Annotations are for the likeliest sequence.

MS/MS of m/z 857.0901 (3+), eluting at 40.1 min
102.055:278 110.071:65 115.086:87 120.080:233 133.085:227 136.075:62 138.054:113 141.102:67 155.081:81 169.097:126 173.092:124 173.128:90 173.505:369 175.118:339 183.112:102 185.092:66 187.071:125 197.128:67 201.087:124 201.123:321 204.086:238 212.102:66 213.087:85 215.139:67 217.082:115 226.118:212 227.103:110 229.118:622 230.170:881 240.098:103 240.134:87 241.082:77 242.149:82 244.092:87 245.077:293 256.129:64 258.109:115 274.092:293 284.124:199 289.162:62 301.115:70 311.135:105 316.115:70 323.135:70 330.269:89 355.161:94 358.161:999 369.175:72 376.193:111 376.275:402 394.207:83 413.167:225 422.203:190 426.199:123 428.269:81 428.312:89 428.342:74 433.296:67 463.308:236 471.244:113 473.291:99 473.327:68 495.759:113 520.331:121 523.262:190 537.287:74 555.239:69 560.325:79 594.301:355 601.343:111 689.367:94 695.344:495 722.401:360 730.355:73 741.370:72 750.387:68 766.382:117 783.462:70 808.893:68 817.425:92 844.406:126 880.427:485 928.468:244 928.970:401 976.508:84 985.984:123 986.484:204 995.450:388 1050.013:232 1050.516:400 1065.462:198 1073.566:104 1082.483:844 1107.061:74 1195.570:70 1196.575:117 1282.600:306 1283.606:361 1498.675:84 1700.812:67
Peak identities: 175.118 -> y1 +R, 289.162 -> y2 +N, 376.193 -> y3 +S, 523.262 -> y4 +F, 594.301 -> y5 +A, 695.344 -> y6 +T, 766.382 -> y7 +A, 880.427 -> y8 +N, 995.450 -> y9 +D, 1082.483 -> y10 +S, 1195.570 -> y11 +L, 1282.600 -> y12 +S, 1498.675 -> y14 +SE, 928.468 -> y15 2+ +K(+229.16), 985.984 -> y16 2+ +D, 1050.013 -> y17 2+ +Q, 229.118 -> b2 +LD, 358.161 -> b3 +E, 471.244 -> b4 +L, 1065.462 -> y10-NH3, 201.123 -> a2, 155.081 -> int AT-H2O, 173.092 -> int AT, 217.082 -> int SE, 242.149 -> int LQ, 244.092 -> int QD, 245.077 -> int DE, 301.115 -> int DNA, 473.291 -> int DK(+229.16), 560.325 -> int DK(+229.16)S, 689.367 -> int DK(+229.16)SE, 102.055 -> immonium E, 120.080 -> immonium F, 230.170 -> whole tag, 928.970 -> y15 2+ isotope, 986.484 -> y16 2+ isotope, 1050.516 -> y17 2+ isotope, 1283.606 -> y12 isotope
Proposed peptide: LDELQDK(+229.16)SESLSDNATAFSNR
Match probability: 99%
Mods: a TMT 6/10/11-plex tag on K7; Calculated mass: 2568.2506 Da; Mass error: -0.8 ppm; Bond coverage: 18 of 20; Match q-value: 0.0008; From protein: Vesicle-associated membrane protein 4 (VAMP4, O75379); Position in protein: 81-101; Taxon: Homo sapiens; Neutral mass: 2568.248 Da

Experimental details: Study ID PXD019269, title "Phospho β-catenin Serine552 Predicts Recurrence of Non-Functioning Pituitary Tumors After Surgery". Source organism: Homo sapiens. Sample conditions: material: pituitary tumour tissue; clinical group: non-functioning pituitary tumour; extract: TiO2 phosphopeptide enrichment; tmt channels: non-invasive/non-recurrent (126), invasive (127, 129), recurrent (130); fraction: bRPLC fraction 8. The proteins were cleaved with trypsin. Fragmentation: HCD; instrument: LTQ Orbitrap.